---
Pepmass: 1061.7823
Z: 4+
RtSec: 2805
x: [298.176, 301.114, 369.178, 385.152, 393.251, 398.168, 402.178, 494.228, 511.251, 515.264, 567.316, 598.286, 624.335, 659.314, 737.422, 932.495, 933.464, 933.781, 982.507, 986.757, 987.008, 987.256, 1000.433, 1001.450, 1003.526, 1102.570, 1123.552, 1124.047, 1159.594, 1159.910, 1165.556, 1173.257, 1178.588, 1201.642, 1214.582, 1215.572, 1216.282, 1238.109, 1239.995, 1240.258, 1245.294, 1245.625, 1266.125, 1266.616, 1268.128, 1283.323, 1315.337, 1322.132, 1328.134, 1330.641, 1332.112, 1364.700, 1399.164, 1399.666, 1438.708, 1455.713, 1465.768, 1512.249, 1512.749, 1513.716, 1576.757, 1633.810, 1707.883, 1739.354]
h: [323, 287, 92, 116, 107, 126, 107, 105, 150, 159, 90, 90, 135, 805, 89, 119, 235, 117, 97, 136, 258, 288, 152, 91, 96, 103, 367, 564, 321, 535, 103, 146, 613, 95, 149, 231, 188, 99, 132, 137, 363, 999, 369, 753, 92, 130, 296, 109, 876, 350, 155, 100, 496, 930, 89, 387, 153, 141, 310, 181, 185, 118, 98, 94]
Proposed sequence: DGQPLSLGPNIEIIHEGLDYYALHIRDTLPEDTGYYR, probability 0.90
Chemical formula: C191H287N49O61
Share of listed intensity explained: 67%
Order not fixed by the main ion series: D1-Q3, P9-I11, G17-D19, Y20-D27, T28-L29, P30-D32, T33-R37
Fragment annotation: 659.31 = y5, 1000.43 = y8, 1214.58 = y10, 1123.55 = y18++, 1266.13 = y21++, 1330.64 = y22++, 1399.16 = y23++, 1455.71 = y24++, 1512.25 = y25++, 1576.76 = y26++, 1159.59 = y29+++, 1178.59 = y30+++, 1216.28 = y31+++, 1245.29 = y32+++, 1315.34 = y34+++, 986.76 = y34++++, 301.11 = b3, 398.17 = b4, 511.25 = b5, 598.29 = b6, 1322.13 = y22-NH3++, 494.23 = b5-NH3, 298.18 = internal PLS, 567.32 = internal PNIEI, 987.01 = y34++++ 13C, 987.26 = y34++++ 13C2, 1124.05 = y18++ 13C, 1245.63 = y32+++ 13C, 1266.62 = y21++ 13C, 1399.67 = y23++ 13C, 1512.75 = y25++ 13C

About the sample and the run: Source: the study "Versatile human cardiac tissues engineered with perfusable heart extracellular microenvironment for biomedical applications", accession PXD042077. The sample was obtained from Sus scrofa domesticus. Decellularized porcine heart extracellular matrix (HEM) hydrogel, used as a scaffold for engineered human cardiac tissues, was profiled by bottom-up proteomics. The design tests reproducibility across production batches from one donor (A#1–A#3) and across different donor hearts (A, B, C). Experimental condition: material: decellularized heart extracellular matrix hydrogel. Protease for the digest: trypsin. Note that the data were acquired on Q Exactive HF with HCD fragmentation.